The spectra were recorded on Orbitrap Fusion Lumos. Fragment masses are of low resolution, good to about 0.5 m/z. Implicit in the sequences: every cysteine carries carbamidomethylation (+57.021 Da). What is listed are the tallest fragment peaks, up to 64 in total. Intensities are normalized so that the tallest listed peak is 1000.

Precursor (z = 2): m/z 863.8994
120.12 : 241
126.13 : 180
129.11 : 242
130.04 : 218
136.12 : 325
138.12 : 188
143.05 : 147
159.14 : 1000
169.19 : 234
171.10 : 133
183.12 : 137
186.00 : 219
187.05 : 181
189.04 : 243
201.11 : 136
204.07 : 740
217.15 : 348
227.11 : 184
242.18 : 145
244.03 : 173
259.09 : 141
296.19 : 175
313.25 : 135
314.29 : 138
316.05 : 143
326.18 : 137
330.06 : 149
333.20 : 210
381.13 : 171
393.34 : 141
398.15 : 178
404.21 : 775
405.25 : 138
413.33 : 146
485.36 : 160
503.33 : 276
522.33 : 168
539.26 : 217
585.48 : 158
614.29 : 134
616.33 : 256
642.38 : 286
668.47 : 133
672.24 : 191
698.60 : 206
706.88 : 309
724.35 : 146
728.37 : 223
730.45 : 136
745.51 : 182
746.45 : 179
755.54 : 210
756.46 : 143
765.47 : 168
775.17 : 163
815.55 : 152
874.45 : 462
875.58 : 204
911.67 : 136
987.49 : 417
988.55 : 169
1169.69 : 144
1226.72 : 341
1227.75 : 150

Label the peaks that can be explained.
204.07 y2+; 333.20 y3+; 404.21 y4+; 503.33 y5+; 616.33 y6+; 745.51 y7+; 874.45 y8+; 987.49 y9+; 217.15 b2+; 129.11 y1-H2O+; 728.37 y7-NH3+; 1169.69 y11-H3PO4+; 585.48 y11-H3PO4++; 1226.72 y12-H3PO4+; 706.88 y13-H3PO4++; 642.38 b6-H3PO4+; 189.04 a2+; 485.36 y5-H2O+ or y9-H2O++; 159.14 imm W; 405.25 y4+ isotope; 875.58 y8+ isotope; 988.55 y9+ isotope; 1227.75 y12-H3PO4+ isotope

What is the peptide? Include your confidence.
SEWGS[Phospho]LLEELVAEGK
Confidence in the match: 0.98
Also possible: n/a

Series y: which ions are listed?
y2, y3, y4, y5, y6, y7, y8 and y9.

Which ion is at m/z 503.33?
It is y5+ at m/z 503.33: the last 5 residues (VAEGK), charge 1+.